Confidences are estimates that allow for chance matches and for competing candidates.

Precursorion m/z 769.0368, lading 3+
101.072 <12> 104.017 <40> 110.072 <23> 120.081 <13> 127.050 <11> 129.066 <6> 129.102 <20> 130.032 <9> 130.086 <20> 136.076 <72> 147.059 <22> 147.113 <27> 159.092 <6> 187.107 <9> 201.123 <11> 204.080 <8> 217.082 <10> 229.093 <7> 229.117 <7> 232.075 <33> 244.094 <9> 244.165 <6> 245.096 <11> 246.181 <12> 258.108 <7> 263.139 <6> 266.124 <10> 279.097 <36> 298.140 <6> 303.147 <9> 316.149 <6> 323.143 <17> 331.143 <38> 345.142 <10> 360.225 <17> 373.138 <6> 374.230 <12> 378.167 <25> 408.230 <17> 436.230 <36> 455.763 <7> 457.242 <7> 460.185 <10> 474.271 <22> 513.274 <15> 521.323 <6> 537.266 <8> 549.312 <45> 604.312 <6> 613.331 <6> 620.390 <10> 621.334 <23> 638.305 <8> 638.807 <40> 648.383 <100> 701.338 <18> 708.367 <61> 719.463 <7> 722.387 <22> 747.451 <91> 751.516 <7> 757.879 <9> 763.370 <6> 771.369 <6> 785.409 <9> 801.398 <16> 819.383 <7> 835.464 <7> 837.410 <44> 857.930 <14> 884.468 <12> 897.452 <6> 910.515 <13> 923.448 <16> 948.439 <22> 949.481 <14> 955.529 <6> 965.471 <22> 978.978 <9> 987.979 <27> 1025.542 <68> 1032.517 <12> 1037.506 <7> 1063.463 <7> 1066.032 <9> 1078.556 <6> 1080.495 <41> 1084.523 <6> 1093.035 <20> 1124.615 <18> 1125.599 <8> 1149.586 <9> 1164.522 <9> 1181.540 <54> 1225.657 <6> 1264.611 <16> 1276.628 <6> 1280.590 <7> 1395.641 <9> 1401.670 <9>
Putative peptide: C[Propionamide]GVEMLSLHDAENIGKENFK
Certainty: good
Alternatives: -
Mods: propionamide on C1; Calculated monoisotopic mass: 2304.0879 Da; Precursor error: +0.3 ppm; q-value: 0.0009; Source protein: Long-chain-fatty-acid--CoA ligase 5 (Acsl5, Q8JZR0); Precursor neutral mass: 2304.089 Da; Order not shown by the fragments: E12-N13, G15-K16, N18-F19
Fragment ions:
y1 147.113
y3 408.230
y4 537.266
y6 722.387
y7 835.464
y9 1078.556
y10 1149.586
y11 1264.611
y12 1401.670
y12++ 701.338
y13++ 757.879
y14++ 801.398
y15++ 857.930
y16++ 923.448
y17++ 987.979
y18++ 1037.506
y19++ 1066.032
b2 232.075
b3 331.143
b4 460.185
y1-H2O 129.102
y1-NH3 130.086
y17-H2O++ 978.978
a1 147.059
a2 204.080
a3 303.147
prec-NH3+++ 763.370
immonium H 110.072
immonium F 120.081

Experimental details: The material is from Mus musculus. enzyme=trypsin.